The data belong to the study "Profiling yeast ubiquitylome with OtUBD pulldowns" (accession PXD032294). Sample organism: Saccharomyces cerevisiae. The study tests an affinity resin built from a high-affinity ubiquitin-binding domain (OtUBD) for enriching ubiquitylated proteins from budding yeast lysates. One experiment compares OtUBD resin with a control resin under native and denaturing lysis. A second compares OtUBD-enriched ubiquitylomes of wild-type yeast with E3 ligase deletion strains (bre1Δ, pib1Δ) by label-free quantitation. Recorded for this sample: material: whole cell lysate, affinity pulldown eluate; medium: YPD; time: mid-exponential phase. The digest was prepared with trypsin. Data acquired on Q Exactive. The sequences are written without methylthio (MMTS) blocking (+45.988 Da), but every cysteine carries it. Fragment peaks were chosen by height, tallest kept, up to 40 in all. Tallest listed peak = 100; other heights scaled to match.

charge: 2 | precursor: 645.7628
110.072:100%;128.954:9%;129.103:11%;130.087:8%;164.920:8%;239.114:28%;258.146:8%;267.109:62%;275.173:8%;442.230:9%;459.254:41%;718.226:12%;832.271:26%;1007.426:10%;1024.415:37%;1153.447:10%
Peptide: HESCTNNPSQK (99%)
Mods: only the fixed ones
Theoretical neutral mass: 1289.5129 Da
Precursor mass error: -1.4 ppm
Explained intensity: 93%
Cleavages seen: 5 of 10
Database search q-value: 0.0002
Order taken from the database: S3-N6, P8-S9, Q10-K11
Fragment ions: immonium H = 110.072 | y1-H2O = 129.103 | y1-NH3 = 130.087 | a2 = 239.114 | y2-NH3 = 258.146 | b2 = 267.109 | y2 = 275.173 | y4-NH3 = 442.230 | y4 = 459.254 | b6 = 718.226 | b7 = 832.271 | y9 = 1024.415 | y10 = 1153.447